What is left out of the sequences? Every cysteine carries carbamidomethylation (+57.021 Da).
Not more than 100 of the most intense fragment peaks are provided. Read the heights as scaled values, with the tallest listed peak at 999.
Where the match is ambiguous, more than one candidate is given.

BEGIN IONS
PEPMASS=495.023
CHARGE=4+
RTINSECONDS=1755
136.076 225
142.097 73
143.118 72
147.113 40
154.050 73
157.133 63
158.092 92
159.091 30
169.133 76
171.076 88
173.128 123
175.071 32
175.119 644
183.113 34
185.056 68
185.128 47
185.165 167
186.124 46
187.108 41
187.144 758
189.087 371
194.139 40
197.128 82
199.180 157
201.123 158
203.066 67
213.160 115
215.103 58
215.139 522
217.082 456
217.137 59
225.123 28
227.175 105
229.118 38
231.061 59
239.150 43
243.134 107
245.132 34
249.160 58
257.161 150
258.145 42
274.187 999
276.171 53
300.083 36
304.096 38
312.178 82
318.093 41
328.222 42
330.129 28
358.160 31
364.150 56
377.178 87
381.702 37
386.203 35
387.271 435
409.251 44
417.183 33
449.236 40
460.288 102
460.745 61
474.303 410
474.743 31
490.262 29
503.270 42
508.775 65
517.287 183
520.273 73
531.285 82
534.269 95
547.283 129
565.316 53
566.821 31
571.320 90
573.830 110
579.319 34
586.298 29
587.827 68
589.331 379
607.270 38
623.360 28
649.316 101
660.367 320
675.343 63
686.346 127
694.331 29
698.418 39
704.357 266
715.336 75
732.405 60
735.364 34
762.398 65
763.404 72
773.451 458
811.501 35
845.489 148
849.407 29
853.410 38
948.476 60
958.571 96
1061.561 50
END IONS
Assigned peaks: 175.12 -> y1; 274.19 -> y2; 387.27 -> y3; 194.14 -> y3++; 474.30 -> y4; 589.33 -> y5; 704.36 -> y6; 217.08 -> b2; 364.15 -> b3; 607.27 -> b5; 735.36 -> b6; 849.41 -> b7; 948.48 -> b8; 474.74 -> b8++; 1061.56 -> b9; 531.29 -> b9++; 587.83 -> b10++; 158.09 -> y1-NH3; 257.16 -> y2-NH3; 571.32 -> y5-H2O; 686.35 -> y6-H2O; 189.09 -> a2; 173.13 -> internal SI-CO; 175.07 -> internal DS-CO; 183.11 -> internal SI-H2O; 185.06 -> internal DS-H2O; 185.17 -> internal VL-CO; 187.11 -> internal VD-CO; 199.18 -> internal LL-CO; 201.12 -> internal SI; 203.07 -> internal DS; 213.16 -> internal VL; 215.10 -> internal VD; 227.18 -> internal LL; 231.06 -> internal DD; 276.17 -> internal FK; 300.08 -> internal DDS-H2O; 318.09 -> internal DDS; 330.13 -> internal VDD
Best match: SEFKDKNVLLVDDSIVR - 99%
Elemental formula: C87H145N23O29; Share of listed intensity explained: 52%; Bond coverage: 14 of 16; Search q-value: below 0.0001; Protein's organism: Aliivibrio salmonicida; Observed mass: 1976.063 Da; Stretches of unproven order: S1-E2, K4-D5

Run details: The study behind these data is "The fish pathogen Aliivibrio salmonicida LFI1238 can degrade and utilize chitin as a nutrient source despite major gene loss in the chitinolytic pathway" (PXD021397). The sample was sourced from Aliivibrio salmonicida LFI1238. Sample details: strain: LFI1238; medium: minimal medium with 1% beta-chitin as sole carbon source; time: mid-exponential phase. Peptides were generated by digestion with trypsin. Mass spectrometer Q Exactive, fragmentation HCD.